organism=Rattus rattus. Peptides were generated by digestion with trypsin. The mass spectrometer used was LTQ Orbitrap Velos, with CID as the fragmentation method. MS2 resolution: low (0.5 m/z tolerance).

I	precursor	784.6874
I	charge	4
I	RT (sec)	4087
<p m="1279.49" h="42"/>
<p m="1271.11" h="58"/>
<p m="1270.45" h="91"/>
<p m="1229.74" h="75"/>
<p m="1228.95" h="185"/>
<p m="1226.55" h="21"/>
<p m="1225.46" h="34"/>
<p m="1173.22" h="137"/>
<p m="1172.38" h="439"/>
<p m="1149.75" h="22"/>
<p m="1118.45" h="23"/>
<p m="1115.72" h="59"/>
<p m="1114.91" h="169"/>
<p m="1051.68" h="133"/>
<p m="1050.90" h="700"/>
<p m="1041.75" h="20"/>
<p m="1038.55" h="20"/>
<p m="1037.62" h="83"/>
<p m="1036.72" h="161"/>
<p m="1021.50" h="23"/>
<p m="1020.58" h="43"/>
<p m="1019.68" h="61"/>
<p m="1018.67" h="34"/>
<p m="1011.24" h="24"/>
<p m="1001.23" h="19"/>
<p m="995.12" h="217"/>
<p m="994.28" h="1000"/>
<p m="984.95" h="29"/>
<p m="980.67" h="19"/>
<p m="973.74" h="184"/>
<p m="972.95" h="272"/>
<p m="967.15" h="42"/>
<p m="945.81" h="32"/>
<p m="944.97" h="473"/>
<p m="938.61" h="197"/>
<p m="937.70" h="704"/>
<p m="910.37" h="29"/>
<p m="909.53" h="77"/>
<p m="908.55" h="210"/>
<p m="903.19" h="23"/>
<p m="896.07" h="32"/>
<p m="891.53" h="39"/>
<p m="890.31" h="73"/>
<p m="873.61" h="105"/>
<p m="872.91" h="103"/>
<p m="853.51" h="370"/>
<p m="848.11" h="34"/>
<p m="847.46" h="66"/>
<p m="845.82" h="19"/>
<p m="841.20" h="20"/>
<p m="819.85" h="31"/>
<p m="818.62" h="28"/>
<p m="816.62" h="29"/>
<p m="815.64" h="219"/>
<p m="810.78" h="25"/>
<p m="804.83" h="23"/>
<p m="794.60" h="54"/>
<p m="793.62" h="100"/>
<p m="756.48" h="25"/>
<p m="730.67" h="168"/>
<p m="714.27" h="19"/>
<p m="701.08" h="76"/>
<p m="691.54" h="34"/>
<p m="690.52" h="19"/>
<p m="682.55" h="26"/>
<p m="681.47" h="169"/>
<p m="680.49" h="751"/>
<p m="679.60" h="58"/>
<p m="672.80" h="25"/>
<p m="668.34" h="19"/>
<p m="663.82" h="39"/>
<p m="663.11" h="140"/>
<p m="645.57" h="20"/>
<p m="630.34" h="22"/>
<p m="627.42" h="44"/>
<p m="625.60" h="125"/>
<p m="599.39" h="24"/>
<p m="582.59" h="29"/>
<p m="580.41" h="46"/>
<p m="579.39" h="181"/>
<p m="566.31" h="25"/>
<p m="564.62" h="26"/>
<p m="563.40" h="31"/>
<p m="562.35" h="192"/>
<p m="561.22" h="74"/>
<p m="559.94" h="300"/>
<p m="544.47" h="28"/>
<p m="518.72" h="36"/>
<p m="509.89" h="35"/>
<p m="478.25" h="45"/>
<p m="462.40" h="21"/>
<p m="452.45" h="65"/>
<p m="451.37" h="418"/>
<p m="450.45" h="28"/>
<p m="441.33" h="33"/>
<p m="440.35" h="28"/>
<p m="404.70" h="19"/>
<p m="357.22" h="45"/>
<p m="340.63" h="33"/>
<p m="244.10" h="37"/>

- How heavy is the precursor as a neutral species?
  Computed: 3134.720 Da. Method: (m/z − 1.00728) × 4.

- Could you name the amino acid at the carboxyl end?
  Lysine, written K.

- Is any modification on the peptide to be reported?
  Yes, modified as follows: an iTRAQ 8-plex tag on the N-terminus, an iTRAQ 8-plex tag on K2 and an iTRAQ 8-plex tag on K19.

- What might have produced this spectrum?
  [iTRAQ8plex]-AK[iTRAQ8plex]FYPEDVADELIQDITQK[iTRAQ8plex]
Probability: 0.99
Lower-ranked matches: none in contention

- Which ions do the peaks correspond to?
  451.37 is y1, 452.45 is y1 iso1, 559.94 is b4^2, 562.35 is y2-17, 563.40 is y2-17 iso1, 579.39 is y2, 580.41 is y2 iso1, 680.49 is y3, 681.47 is y3 iso1, 730.67 is b7^2, 793.62 is y4, 794.60 is y4 iso1, 815.64 is b9^2, 872.91 is b10^2, 908.55 is y5, 909.53 is y5 iso1, 937.70 is b11^2, 994.28 is b12^2, 1018.67 is y6-18, 1036.72 is y6, 1037.62 is y6 iso1, 1050.90 is b13^2, 1114.91 is b14^2, 1149.75 is y7, 1172.38 is b15^2, 1228.95 is b16^2, 1270.45 is b17-18^2

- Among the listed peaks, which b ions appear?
  b4, b7, b9, b10, b11, b12, b13, b14, b15 and b16.

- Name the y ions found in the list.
  y1, y2, y3, y4, y5, y6 and y7.

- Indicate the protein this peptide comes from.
  Ezrin (Ezr, P31977, Rattus norvegicus), residues 82 to 100.